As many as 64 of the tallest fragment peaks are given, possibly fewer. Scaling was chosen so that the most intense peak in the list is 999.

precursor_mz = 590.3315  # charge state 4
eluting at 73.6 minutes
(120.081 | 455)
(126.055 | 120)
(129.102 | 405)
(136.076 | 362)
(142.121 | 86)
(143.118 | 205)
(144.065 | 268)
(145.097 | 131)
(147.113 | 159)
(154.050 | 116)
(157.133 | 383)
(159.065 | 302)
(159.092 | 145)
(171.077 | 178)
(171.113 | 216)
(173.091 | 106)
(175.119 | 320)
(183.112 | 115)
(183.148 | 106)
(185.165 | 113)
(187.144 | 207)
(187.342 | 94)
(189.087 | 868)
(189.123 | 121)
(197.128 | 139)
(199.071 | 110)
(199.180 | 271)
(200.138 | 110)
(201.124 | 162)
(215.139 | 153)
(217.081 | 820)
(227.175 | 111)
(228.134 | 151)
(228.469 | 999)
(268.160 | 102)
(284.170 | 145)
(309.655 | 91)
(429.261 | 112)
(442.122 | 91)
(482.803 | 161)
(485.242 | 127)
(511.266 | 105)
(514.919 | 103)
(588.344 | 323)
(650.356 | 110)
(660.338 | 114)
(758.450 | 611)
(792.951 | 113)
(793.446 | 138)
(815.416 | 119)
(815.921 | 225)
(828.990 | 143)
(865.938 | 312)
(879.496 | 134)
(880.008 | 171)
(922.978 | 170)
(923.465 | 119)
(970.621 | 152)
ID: SEVATLTAAGKEVMLVGIGDKIR, 90%
Modified residues: none
Error: -0.8 ppm
Cleavages seen: 7 of 22
Protein match: ATP synthase F(1) complex subunit gamma, mitochondrial (ATP5F1C, P36542)
Annotation:
mz,ion
175.119,y(1)
588.344,y(5)
758.450,y(7)
429.261,y(8) 2+
793.446,y(15) 2+
879.496,y(17) 2+
217.081,b(2)
200.138,y(3)-NH3 2+
199.071,b(2)-H2O
189.087,a(2)
228.134,internal GIG

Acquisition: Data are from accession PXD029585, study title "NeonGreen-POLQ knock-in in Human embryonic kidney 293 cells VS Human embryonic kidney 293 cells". The sample was prepared from Homo sapiens. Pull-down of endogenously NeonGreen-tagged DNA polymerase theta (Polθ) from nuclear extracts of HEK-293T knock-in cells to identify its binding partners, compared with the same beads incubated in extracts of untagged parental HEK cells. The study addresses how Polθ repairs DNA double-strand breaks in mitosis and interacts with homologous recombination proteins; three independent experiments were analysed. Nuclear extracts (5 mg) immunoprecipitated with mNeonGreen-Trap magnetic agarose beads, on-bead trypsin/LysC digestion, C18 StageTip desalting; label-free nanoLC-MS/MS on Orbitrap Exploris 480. The sample: strain: HEK-293T; material: nuclear extract; extract: mNeonGreen-Trap immunoprecipitation. Digested with trypsin. Instrument = Orbitrap Exploris 480; fragmentation = HCD.